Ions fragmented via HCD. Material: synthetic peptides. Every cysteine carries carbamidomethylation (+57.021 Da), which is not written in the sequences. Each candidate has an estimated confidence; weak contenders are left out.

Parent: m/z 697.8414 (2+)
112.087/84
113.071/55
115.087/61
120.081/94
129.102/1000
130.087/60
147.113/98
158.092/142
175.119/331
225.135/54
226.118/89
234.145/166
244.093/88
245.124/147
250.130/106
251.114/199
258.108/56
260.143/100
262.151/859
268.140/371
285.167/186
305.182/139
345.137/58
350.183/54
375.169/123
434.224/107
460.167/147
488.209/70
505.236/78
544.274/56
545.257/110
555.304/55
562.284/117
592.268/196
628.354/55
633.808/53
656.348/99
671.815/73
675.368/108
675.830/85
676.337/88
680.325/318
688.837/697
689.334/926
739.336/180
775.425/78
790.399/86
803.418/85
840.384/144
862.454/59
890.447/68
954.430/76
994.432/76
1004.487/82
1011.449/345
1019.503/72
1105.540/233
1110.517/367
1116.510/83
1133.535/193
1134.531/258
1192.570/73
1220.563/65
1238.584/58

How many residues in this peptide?
12 amino acid residues.

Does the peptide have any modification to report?
No, none to report.

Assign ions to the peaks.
{"175.119": "y(1) +R", "262.151": "y(2) +S", "505.236": "y(4) +NE", "592.268": "y(5) +S", "739.336": "y(6) +F", "840.384": "y(7) +T", "954.430": "y(8) +N", "1011.449": "y(9) +G", "1110.517": "y(10) +V", "633.808": "y(11)++ +R", "285.167": "b(2) +QR", "555.304": "b(5) +VGN", "656.348": "b(6) +T", "803.418": "b(7) +F", "890.447": "b(8) +S", "1004.487": "b(9) +N", "1133.535": "b(10) +E", "1220.563": "b(11) +S", "158.092": "y(1)-NH3", "245.124": "y(2)-NH3", "488.209": "y(4)-NH3", "268.140": "b(2)-NH3", "1116.510": "b(10)-NH3", "628.354": "a(6)", "775.425": "a(7)", "862.454": "a(8)", "1105.540": "a(10)", "1192.570": "a(11)", "688.837": "parent-H2O++", "689.334": "parent-NH3++", "244.093": "int. NE", "112.087": "Imm-R-NH3", "120.081": "Imm-F", "1134.531": "b(10) isotope"}

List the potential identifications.
QRVGNTFSNESR (0.99)

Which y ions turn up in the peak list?
y1, y2, y4, y5, y6, y7, y8, y9, y10 and y11.

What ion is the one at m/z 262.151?
It is y(2) at m/z 262.151: the last 2 residues (SR), charge 1+.

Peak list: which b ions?
b2, b5, b6, b7, b8, b9, b10 and b11.